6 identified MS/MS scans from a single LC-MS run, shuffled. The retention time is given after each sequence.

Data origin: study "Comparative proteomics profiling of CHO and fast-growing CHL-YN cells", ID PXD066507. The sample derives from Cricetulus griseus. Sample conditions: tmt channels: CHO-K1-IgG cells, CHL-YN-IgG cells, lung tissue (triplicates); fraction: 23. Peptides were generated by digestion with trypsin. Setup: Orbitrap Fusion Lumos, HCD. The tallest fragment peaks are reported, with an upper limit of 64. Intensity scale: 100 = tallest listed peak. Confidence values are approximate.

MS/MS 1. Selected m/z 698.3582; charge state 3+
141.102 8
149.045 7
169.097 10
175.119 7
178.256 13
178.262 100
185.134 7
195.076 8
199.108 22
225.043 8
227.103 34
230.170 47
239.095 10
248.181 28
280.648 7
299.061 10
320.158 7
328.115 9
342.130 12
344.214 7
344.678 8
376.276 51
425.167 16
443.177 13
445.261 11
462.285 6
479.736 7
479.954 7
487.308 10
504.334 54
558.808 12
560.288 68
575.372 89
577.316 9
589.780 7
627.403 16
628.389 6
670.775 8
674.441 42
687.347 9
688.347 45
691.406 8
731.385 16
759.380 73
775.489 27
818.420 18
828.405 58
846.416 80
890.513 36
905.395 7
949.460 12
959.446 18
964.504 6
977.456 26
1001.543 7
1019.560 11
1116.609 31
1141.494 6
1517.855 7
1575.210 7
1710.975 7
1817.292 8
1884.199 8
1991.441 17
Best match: (tmt)-NTDQASMPEN(deam)TVAQK(tmt)
Confidence: secure, 99%
Peak assignments: y3+ 575.372, b6+ 846.416, b5+ 759.380, b3+ 560.288, b6-H2O+ 828.405, y2+ 504.334, y1+ 376.276, cleaved tag 230.170, b4+ 688.347, y4+ 674.441, y6+ 890.513, internal PE 227.103, y8+ 1116.609, y5+ 775.489, b7+ 977.456, internal PE-CO 199.108, b7-H2O+ 959.446, a6+ 818.420, a5+ 731.385, internal PEN(deam)T 443.177, a7+ 949.460, internal PEN(deam) 342.130, y8++ 558.808, y7+ 1019.560, b2+ 445.261, y2-NH3+ 487.308, b1+ 344.214, y7-H2O+ 1001.543
Recorded at 38.7 min

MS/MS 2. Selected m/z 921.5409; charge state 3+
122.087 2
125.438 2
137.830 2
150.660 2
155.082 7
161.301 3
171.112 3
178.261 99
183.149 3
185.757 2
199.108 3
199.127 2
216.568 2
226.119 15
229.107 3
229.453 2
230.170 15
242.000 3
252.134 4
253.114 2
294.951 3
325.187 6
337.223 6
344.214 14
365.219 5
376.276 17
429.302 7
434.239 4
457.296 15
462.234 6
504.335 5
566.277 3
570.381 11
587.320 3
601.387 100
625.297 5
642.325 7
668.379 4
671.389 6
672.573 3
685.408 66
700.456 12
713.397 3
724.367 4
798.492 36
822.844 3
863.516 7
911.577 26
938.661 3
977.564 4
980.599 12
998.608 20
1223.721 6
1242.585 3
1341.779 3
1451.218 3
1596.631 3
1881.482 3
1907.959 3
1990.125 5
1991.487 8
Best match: (tmt)-NLLDLLSPQPTPGPLNYVPQK(tmt)
Confidence: probable, 90%
Peak assignments: y3+ 601.387, b4+ 685.408, b5+ 798.492, b6+ 911.577, b7+ 998.608, y1+ 376.276, b2+ 457.296, cleaved tag 230.170, internal PQ 226.119, b1+ 344.214, y4+ 700.456, b7-H2O+ 980.599, b3+ 570.381, a2+ 429.302, internal PG 155.082, internal PGPLNY 642.325, y5+ 863.516, b9+ 1223.721, internal PLN 325.187, y10++ 671.389, internal PGPL 365.219, y2+ 504.335, b4-NH3+ 668.379, y6+ 977.564, internal PGP 252.134, internal PLNYV 587.320, y10+ 1341.779, y11-NH3++ 713.397, internal PT 199.108, internal PT-CO 171.112
Recorded at 78.1 min

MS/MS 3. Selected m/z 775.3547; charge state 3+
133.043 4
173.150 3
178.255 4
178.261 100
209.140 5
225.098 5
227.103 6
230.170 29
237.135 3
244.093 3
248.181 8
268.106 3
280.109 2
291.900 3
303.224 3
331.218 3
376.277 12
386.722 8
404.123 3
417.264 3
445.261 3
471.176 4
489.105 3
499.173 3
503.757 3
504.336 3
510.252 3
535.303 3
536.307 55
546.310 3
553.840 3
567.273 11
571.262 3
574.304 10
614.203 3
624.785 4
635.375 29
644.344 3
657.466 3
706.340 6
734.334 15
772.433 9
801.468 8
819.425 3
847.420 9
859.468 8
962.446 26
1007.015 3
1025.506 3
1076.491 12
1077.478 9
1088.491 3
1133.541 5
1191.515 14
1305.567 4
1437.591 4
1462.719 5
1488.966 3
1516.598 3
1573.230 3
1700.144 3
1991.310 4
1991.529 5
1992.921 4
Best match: (tmt)-TNEC(cam)LDNN(deam)GGC(cam)SHVC(cam)K(tmt)
Confidence: secure, 98%
Peak assignments: y2+ 536.307, y3+ 635.375, cleaved tag 230.170, b6+ 962.446, b4+ 734.334, b8+ 1191.515, y1+ 376.277, b7+ 1076.491, y8++ 567.273, b3+ 574.304, y4+ 772.433, b5+ 847.420, y5+ 859.468, y4++ 386.722, a4+ 706.340, internal SH 225.098, internal HV-CO 209.140, y8+ 1133.541, immonium C(cam) 133.043, y9++ 624.785, b10+ 1305.567, b1+ 331.218, a5+ 819.425, b2+ 445.261, y6++ 510.252, a3+ 546.310, a1+ 303.224, internal HV 237.135, a2+ 417.264, internal NE 244.093, internal NEC(cam) 404.123
Recorded at 33.3 min

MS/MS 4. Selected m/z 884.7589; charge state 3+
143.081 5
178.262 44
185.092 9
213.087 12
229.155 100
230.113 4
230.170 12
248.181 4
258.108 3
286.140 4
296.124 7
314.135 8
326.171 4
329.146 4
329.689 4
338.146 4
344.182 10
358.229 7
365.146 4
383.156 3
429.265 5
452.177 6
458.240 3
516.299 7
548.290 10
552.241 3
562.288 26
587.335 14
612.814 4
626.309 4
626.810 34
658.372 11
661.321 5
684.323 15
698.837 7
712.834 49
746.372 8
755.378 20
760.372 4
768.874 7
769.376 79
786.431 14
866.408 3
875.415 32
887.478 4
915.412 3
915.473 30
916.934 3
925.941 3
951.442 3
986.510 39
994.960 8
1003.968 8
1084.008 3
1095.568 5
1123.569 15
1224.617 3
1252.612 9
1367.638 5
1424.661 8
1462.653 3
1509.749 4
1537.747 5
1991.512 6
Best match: (tmt)-QASAAQEAHEN(deam)GLPDTSSAAAADPL
Confidence: secure, 99%
Peak assignments: y2+ 229.155, b13++ 769.376, b12++ 712.834, b8+ 986.510, b10++ 626.810, b15++ 875.415, b7+ 915.473, b9++ 562.288, b9+ 1123.569, b11++ 684.323, b6+ 786.431, b4+ 587.335, cleaved tag 230.170, internal PD 213.087, b5+ 658.372, y3+ 344.182, internal PD-CO 185.092, b10+ 1252.612, internal PDT 314.135, b12+ 1424.661, b18-H2O++ 1003.968, b1+ 358.229, internal PDT-H2O 296.124, b3+ 516.299, b2+ 429.265, b11+ 1367.638, internal AA 143.081, b13+ 1537.747, a9+ 1095.568, a13+ 1509.749, internal AQE 329.146, a7+ 887.478, internal EAH 338.146, internal ASA 230.113, internal N(deam)GL 286.140, y3-H2O+ 326.171, b13-H2O++ 760.372, b16-H2O++ 916.934, b16++ 925.941, b20++ 1084.008, internal QE 258.108, b15-H2O++ 866.408, a10+ 1224.617
Recorded at 51.6 min

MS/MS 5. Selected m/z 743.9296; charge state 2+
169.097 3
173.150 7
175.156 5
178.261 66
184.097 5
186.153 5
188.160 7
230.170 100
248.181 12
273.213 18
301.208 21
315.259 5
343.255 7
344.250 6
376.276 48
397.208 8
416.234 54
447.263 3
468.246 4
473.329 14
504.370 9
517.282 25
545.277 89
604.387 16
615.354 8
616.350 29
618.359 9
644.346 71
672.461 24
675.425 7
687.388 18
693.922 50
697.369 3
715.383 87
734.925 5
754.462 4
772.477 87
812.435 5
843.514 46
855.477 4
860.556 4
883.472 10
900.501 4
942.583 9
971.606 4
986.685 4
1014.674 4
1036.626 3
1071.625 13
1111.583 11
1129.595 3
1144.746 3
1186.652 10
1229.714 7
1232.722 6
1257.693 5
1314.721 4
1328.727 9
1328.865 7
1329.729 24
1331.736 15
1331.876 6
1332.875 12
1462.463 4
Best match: (tmt)-ADEVAPAK(succ)K(tmt)
Confidence: probable, 90%
Peak assignments: cleaved tag 230.170, b3+ 545.277, y4+ 772.477, b5+ 715.383, b4+ 644.346, b2+ 416.234, y1+ 376.276, y5+ 843.514, a4+ 616.350, a3+ 517.282, b1+ 301.208, a5+ 687.388, a1+ 273.213, y2+ 604.387, y7+ 1071.625, b8+ 1111.583, y8+ 1186.652, b7+ 883.472, y6+ 942.583, internal PAK(succ) 397.208, y3+ 675.425, b6+ 812.435, p-H2O++ 734.925, a7+ 855.477, y4-H2O+ 754.462, internal APAK(succ) 468.246, internal AP 169.097, b5-H2O+ 697.369
Recorded at 37.2 min

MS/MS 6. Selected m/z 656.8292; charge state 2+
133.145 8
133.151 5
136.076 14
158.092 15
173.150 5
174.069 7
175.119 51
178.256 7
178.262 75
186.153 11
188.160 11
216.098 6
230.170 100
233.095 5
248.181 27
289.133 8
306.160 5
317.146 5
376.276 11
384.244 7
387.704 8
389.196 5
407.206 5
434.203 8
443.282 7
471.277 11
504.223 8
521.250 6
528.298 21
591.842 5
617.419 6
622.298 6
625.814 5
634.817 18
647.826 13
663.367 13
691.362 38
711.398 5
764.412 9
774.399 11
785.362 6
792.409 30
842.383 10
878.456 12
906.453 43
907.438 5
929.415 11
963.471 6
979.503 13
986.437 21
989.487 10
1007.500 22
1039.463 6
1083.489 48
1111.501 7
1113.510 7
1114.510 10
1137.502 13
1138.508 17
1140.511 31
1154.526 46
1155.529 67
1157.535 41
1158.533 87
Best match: (tmt)-PGSGYTNTMR
Confidence: secure, 99%
Peak assignments: cleaved tag 230.170, y1+ 175.119, b7+ 906.453, b5+ 691.362, b6+ 792.409, b8+ 1007.500, y9+ 986.437, b4+ 528.298, y1-NH3+ 158.092, immonium Y 136.076, a8+ 979.503, p-H2O++ 647.826, a5+ 663.367, a7+ 878.456, b6-H2O+ 774.399, y8+ 929.415, b3+ 471.277, y7+ 842.383, b8-H2O+ 989.487, a6+ 764.412, y2-NH3+ 289.133, y4-NH3+ 504.223, a3+ 443.282, b2+ 384.244, y4+ 521.250, y6+ 785.362, y5+ 622.298, y2+ 306.160, y3-H2O+ 389.196, internal TNT 317.146, y3+ 407.206
Recorded at 33.2 min